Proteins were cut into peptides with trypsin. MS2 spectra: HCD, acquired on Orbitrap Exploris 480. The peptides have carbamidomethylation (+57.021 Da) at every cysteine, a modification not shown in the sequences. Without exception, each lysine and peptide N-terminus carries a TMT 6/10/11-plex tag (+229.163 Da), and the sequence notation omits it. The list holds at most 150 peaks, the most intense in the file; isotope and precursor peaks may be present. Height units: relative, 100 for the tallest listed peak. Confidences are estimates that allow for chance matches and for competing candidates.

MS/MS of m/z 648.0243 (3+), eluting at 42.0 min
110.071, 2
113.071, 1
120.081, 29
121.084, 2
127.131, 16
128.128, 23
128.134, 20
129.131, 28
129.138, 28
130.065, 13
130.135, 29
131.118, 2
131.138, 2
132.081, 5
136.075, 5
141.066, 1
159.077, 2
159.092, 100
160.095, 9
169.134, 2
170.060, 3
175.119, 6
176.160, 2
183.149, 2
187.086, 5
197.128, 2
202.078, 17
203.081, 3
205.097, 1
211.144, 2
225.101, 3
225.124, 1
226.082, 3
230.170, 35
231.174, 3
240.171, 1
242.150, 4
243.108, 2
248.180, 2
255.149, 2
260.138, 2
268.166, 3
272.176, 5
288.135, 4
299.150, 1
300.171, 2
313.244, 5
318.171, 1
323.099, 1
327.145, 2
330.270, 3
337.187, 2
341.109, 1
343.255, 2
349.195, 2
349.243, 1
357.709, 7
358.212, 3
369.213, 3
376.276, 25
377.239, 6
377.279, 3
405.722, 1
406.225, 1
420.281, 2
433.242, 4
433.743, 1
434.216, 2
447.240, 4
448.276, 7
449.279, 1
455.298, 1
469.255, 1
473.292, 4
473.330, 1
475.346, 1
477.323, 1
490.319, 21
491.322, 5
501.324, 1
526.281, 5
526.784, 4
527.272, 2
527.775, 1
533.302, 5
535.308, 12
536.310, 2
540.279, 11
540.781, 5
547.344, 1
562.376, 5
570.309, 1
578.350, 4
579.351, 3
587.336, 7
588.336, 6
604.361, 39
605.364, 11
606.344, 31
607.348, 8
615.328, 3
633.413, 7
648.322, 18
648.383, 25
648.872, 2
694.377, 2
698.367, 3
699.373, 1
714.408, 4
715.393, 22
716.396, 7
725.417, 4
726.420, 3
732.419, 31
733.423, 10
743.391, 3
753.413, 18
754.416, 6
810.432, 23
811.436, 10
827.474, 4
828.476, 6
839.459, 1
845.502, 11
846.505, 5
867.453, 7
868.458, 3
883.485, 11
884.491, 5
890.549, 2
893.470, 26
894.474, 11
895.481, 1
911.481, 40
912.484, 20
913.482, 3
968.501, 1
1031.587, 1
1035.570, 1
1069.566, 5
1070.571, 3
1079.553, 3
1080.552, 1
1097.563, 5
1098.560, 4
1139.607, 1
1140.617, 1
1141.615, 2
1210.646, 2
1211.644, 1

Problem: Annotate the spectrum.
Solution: [(120.081, "imm. F"), (121.084, "imm. F M+1"), (127.131, "reporter ion"), (128.128, "reporter ion"), (128.134, "reporter ion"), (129.131, "reporter ion"), (129.138, "reporter ion"), (130.135, "reporter ion"), (131.138, "reporter ion"), (141.066, "internal AS-H2O"), (159.077, "internal AS"), (159.092, "imm. W"), (160.095, "imm. W M+1"), (205.097, "internal FG"), (230.170, "whole tag"), (231.174, "whole tag M+1"), (242.150, "internal LQ"), (243.108, "internal QN"), (260.138, "internal TW-CO"), (272.176, "internal WL-CO"), (288.135, "internal TW"), (300.171, "internal WL"), (349.243, "a1"), (376.276, "y1"), (377.239, "b1"), (377.279, "y1 M+1"), (420.281, "a2"), (448.276, "b2"), (449.279, "b2 M+1"), (473.292, "y2-NH3"), (490.319, "y2"), (491.322, "y2 M+1"), (535.308, "b3"), (536.310, "b3 M+1"), (578.350, "a4"), (579.351, "a4 M+1"), (587.336, "y3-NH3"), (604.361, "y3"), (605.364, "y3 M+1"), (606.344, "b4"), (607.348, "b4 M+1"), (714.408, "y4-H2O"), (715.393, "y4-NH3"), (716.396, "y4-NH3 M+1"), (725.417, "a5"), (726.420, "a5 M+1"), (732.419, "y4"), (733.423, "y4 M+1"), (753.413, "b5"), (754.416, "b5 M+1"), (810.432, "b6"), (811.436, "b6 M+1"), (828.476, "y5-NH3"), (845.502, "y5"), (846.505, "y5 M+1"), (883.485, "a7"), (884.491, "a7 M+1"), (893.470, "b7-H2O"), (894.474, "b7-H2O M+1"), (895.481, "b7-H2O M+2"), (911.481, "b7"), (912.484, "b7 M+1"), (913.482, "b7 M+2"), (1031.587, "y6"), (1069.566, "a8"), (1070.571, "a8 M+1"), (1079.553, "b8-H2O"), (1080.552, "b8-H2O M+1"), (1097.563, "b8"), (1098.560, "b8 M+1"), (1210.646, "b9"), (1211.644, "b9 M+1")]

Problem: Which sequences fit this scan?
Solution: FASAFGTWLQNNK, 0.99

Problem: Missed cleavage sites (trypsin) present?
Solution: None.

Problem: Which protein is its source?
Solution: Phosphoglucosamine mutase (glmM, A0AAD1DVL6, Chryseobacterium indologenes), residues 30 to 42; it is shared, with other genes numbering 3.

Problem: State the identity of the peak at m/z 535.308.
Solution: The peak at m/z 535.308 comes from b3, that is, the first 3 residues (FAS), charge 1+.